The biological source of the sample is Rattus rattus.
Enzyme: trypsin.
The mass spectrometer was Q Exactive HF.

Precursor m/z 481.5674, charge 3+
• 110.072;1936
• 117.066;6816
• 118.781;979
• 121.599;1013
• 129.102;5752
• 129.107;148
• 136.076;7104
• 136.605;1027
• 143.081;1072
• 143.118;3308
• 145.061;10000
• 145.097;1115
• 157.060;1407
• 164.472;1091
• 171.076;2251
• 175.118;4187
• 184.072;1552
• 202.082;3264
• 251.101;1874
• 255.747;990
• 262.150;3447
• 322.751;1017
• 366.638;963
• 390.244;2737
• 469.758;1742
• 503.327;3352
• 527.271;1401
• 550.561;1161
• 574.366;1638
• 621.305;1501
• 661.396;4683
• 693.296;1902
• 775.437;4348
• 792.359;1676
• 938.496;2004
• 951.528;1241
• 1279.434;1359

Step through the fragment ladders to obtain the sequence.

The precursor sits at m/z 481.5674 with charge 3+, so the neutral mass is 1441.680 Da.

The y-ion series, read from the C-terminus, with a start of 19.018 (water plus a proton):
y1 175.118: +156.100 = R
y2 262.150: +87.032 = S
y3 390.244: +128.094 = K
y4 503.327: +113.083 = L/I
y5 574.366: +71.039 = A
y6 661.396: +87.030 = S
y7 775.437: +114.041 = N
y8 938.496: +163.059 = Y
From the last y ion to the whole peptide (MH+): 504.19 = a gap that this step does not resolve

From the N-terminus, the b series, with one proton (1.007) as its origin:
b2 145.061: +144.054 = a gap (could be G + S, in either order)
b3 202.082: +57.021 = G

From b 202.082, y 938.496 and the neutral mass: 303.12 = a gap (could be M(+15.99) + R, in either order)

What the steps support is [144.054]G[303.12]YNSALKSR; they leave the rest open. L stands for leucine or isoleucine, which have the same mass.

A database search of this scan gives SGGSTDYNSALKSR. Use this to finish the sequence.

The gap of 144.054 is SG, calculated 144.053.
The gap of 303.12 is STD, calculated 303.107.
Calculated mass 1441.680 Da; observed 1441.680 Da.

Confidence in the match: secure, 99%
Labelled peaks: a_2 (117.07) | immonium Y (136.08) | b_2 (145.06) | y_1 (175.12) | b_3-H2O (184.07) | b_3 (202.08) | y_2 (262.15) | y_3 (390.24) | y_8^2+ (469.76) | y_4 (503.33) | y_9^2+ (527.27) | y_5 (574.37) | y_11^2+ (621.31) | y_6 (661.40) | y_7 (775.44) | y_8 (938.50)